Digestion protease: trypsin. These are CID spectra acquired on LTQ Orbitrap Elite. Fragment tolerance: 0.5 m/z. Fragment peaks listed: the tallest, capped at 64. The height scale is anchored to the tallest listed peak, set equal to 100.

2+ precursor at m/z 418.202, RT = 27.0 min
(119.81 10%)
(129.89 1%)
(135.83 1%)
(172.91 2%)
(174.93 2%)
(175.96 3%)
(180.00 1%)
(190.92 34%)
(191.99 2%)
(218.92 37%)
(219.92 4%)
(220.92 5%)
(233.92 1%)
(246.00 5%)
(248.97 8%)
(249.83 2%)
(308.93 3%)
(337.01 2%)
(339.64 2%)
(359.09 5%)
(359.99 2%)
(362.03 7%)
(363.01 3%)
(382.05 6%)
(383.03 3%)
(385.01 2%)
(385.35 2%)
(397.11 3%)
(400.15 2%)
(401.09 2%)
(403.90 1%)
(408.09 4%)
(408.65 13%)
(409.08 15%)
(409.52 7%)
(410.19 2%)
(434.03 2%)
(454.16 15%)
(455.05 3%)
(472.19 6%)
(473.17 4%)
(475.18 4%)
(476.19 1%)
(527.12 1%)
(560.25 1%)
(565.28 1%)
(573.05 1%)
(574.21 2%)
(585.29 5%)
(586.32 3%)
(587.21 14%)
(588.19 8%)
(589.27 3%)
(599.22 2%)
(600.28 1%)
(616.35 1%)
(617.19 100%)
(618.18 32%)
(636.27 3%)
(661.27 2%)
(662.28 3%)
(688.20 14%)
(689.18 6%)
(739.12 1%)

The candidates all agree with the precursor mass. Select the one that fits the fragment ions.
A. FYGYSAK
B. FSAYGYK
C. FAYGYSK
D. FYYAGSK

Choice C, FAYGYSK. b and y ions matched to peaks: 3 for A, 2 for B, 8 for C and 4 for D.

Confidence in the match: 0.99
Peak identities: 190.92 a2 | 218.92 b2 | 382.05 b3 | 397.11 y3 | 409.08 p-H2O²⁺ | 454.16 y4 | 455.05 y4 13C | 574.21 a5 | 617.19 y5 | 618.18 y5 13C | 688.20 y6 | 689.18 b6